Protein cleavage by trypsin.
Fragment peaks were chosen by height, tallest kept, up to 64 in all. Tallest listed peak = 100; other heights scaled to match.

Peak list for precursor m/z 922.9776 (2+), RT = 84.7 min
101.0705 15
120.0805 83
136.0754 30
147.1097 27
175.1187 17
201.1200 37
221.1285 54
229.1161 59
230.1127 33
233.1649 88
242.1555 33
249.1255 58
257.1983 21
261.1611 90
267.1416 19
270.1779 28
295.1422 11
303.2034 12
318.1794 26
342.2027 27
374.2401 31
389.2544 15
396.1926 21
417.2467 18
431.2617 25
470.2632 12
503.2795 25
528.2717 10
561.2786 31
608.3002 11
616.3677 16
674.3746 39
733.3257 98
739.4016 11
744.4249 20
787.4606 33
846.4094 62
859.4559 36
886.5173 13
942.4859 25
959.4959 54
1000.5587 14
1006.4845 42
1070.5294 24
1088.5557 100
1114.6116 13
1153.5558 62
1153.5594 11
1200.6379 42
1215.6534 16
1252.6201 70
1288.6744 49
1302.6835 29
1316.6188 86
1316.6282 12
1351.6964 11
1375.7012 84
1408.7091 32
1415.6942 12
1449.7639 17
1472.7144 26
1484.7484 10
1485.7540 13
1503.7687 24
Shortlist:
- DLLQSSIQ(deam)LIGDEAWR 90%
- DLLQSSIQLIGDEAWR at M+1 5%
The 1 Da shift has two readings: isotope or deamidation.
Calculated mass: 1843.9316 Da
Mass error: +4.9 ppm
Share of listed intensity explained: 33%
Cleavages seen: 11 of 15
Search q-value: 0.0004
Measured neutral mass: 1843.941 Da
Residues whose order the peaks leave open: D1-L2, S6-I7, G11-D12, E13-A14
Fragment annotation for the first candidate:
101.0705 15 Imm-Q
120.0805 83 ?
136.0754 30 ?
147.1097 27 ?
175.1187 17 y(1)
201.1200 37 a(2)
221.1285 54 ?
229.1161 59 b(2)
230.1127 33 ?
233.1649 88 ?
242.1555 33 ?
249.1255 58 ?
257.1983 21 ?
261.1611 90 ?
267.1416 19 ?
270.1779 28 ?
295.1422 11 ?
303.2034 12 ?
318.1794 26 ?
342.2027 27 b(3)
374.2401 31 ?
389.2544 15 ?
396.1926 21 ?
417.2467 18 ?
431.2617 25 ?
470.2632 12 b(4)
503.2795 25 ?
528.2717 10 ?
561.2786 31 y(4)
608.3002 11 ?
616.3677 16 ?
674.3746 39 ?
733.3257 98 y(6)
739.4016 11 b(7)-18
744.4249 20 ?
787.4606 33 ?
846.4094 62 y(7)
859.4559 36 ?
886.5173 13 ?
942.4859 25 ?
959.4959 54 y(8)
1000.5587 14 ?
1006.4845 42 ?
1070.5294 24 y(9)-18
1088.5557 100 y(9)
1114.6116 13 ?
1153.5558 62 ?
1153.5594 11 ?
1200.6379 42 ?
1215.6534 16 ?
1252.6201 70 ?
1288.6744 49 y(11)
1302.6835 29 ?
1316.6188 86 ?
1316.6282 12 ?
1351.6964 11 ?
1375.7012 84 y(12)
1408.7091 32 ?
1415.6942 12 ?
1449.7639 17 ?
1472.7144 26 ?
1484.7484 10 b(14)
1485.7540 13 y(13)-18
1503.7687 24 y(13)